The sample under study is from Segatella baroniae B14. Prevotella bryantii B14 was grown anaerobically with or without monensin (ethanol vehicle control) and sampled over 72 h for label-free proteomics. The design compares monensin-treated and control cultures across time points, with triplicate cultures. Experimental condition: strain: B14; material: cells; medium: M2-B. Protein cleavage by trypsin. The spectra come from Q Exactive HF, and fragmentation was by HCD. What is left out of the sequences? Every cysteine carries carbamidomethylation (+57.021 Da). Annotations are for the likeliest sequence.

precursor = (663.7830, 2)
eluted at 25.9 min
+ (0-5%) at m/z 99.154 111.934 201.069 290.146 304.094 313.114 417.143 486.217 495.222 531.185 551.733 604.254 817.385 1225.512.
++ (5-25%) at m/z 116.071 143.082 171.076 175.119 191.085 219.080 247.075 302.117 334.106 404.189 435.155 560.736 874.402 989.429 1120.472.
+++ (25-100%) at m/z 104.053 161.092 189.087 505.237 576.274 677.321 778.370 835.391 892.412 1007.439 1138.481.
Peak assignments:
1007.439,y10
892.412,y9
104.053,Imm-M
677.321,y6
189.087,b2
835.391,y8
576.274,y5
161.092,a2
778.370,y7
1138.481,y11
505.237,y4
175.119,y1
989.429,y10-H2O
302.117,b3-H2O
247.075,internal MD
874.402,y9-H2O
191.085,internal SM-CO
219.080,internal SM
334.106,internal SMD
404.189,y3
171.076,b2-H2O
435.155,b4
560.736,y11-H2O^2+
1120.472,y11-H2O
290.146,y2
495.222,y10-H2O^2+
817.385,y8-H2O
304.094,internal MDG
417.143,b4-H2O
1225.512,y12
604.254,y12-H2O^2+
201.069,internal SM-H2O
531.185,b6-H2O
Best match: TSMDGGTTATNDR (confident, 99%)
Modifications: none
Formula: C49H83N17O24S
Precursor mass error: -0.2 ppm
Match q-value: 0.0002
Source protein: OmpA-related protein (PBR_2166, D8DWT8)
Location: 391-403
Species: Segatella baroniae
Order not fixed by the main ion series: none